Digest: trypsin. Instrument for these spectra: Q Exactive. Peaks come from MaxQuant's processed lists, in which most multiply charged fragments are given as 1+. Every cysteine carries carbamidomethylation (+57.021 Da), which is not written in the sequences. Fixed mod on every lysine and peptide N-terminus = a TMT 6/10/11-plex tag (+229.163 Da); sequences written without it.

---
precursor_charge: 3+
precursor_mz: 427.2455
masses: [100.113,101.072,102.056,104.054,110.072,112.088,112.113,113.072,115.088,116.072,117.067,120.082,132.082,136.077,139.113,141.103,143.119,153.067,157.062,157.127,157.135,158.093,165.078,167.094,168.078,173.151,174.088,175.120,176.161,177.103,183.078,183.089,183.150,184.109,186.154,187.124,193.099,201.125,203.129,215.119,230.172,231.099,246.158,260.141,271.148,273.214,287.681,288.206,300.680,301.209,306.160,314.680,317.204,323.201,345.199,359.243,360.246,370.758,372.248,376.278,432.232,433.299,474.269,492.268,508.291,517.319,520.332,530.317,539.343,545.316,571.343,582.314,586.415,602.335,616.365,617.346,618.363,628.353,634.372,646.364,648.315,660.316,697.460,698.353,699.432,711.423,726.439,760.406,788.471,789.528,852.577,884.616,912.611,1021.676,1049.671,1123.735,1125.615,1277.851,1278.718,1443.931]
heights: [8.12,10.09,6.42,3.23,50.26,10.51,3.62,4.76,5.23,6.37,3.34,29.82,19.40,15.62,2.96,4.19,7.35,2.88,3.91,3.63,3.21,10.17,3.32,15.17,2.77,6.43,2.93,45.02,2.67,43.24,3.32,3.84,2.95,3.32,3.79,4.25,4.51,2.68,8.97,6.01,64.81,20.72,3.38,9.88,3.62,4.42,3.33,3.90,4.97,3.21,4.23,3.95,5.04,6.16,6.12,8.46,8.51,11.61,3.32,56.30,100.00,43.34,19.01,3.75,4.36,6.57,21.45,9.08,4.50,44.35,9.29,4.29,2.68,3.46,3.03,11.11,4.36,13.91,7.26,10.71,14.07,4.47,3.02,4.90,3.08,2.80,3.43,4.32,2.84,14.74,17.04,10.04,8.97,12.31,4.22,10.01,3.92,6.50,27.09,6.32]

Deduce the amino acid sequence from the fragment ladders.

The 3+ precursor ion, m/z 427.2455, has neutral mass 1278.715 Da.

y series, reading in from the C-terminus, initial value water plus a proton (19.018):
y1 376.278: +357.260 = K(+229.16)
y2 433.299: +57.021 = G
y3 520.332: +87.033 = S
y4 634.372: +114.040 = N
From: last y ion; to: whole peptide (MH+); difference: 645.35 = an unread stretch

Take a proton (1.007) as the start and read the b series from the N-terminus:
b1 317.204: +316.197 = S with the terminal +229.16
b2 432.232: +115.028 = D
b3 545.316: +113.084 = L/I
b4 646.364: +101.048 = T
b5 760.406: +114.042 = N
Last b -> MH+ - H2O (whole peptide): 501.31 = an unread stretch

The matched peptide reads SDLTNSGK and has a calculated mass of 1278.719 Da. The masses do not tell L from I, so that choice is not read from the ladders.

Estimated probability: 0.99
Ion assignments: {"cleaved tag": 230.172, "b1": 317.204, "y1": 376.278, "b2": 432.232, "y2": 433.299, "a3": 517.319, "y3": 520.332, "b3": 545.316, "y4-H2O": 616.365, "y4-NH3": 617.346, "b4-H2O": 628.353, "y4": 634.372, "b4": 646.364, "b5": 760.406}